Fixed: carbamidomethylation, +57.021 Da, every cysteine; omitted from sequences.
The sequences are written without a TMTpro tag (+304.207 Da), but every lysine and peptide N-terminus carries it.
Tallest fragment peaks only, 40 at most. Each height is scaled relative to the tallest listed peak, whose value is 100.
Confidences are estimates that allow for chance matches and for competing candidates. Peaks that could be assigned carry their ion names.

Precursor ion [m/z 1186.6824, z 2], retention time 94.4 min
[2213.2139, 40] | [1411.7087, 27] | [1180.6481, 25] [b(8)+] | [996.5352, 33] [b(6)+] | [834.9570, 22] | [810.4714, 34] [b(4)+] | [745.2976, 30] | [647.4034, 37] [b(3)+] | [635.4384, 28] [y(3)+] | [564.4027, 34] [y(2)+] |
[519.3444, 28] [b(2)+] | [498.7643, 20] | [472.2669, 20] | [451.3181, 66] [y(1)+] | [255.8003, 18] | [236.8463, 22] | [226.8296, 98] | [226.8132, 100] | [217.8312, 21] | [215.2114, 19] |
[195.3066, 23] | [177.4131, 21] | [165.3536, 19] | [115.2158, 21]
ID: TLQYGEALDDLLTAIK
Conf.: 99%
PTMs: only the fixed ones | Mass error: +0.3 ppm | Explained intensity: 35% | Backbone bonds with an ion: 8 of 15 | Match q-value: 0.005 | Precursor neutral mass: 2371.350 Da | Stretches of unproven order: T1-L2, G5-E6, A7-L8, D9-T13

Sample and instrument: The digest was prepared with trypsin. The instrument was Orbitrap Fusion Lumos.